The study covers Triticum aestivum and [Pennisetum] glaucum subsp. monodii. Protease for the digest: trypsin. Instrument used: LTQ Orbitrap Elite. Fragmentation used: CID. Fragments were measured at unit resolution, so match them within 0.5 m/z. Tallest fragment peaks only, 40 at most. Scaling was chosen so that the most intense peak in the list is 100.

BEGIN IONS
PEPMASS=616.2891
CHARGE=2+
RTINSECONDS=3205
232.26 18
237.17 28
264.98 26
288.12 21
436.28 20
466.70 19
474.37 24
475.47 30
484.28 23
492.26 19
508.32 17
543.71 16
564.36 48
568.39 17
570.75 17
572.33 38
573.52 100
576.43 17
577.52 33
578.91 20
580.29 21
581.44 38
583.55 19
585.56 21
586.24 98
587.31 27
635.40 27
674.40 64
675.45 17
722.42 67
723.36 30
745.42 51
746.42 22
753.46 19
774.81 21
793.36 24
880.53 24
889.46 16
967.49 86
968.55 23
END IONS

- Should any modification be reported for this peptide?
  No modifications to list.

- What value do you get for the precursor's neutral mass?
  1230.564 Da. Working: subtract the proton mass 1.00728 from the m/z, then multiply by 2.

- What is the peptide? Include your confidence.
  TYSSASAQFNR
Certainty: 0.99
Alternative assignments: none

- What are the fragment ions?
  237.17 a2, 436.28 y3, 475.47 y9-H2O 2+, 484.28 y9 2+, 492.26 b5-H2O, 564.36 y4, 635.40 y5, 722.42 y6, 723.36 y6 isotope, 793.36 y7, 880.53 y8, 967.49 y9, 968.55 y9 isotope

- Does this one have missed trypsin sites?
  There are none.

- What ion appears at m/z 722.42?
  m/z 722.42 is due to y6, that is, the last 6 residues (SAQFNR), charge 1+.

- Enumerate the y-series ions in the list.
  y3, y4, y5, y6, y7, y8 and y9.

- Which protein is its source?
  Peroxidase (LOC123051570, A0A3B6DAJ7, Triticum aestivum), residues 281 to 291; it is shared, with other genes numbering 7.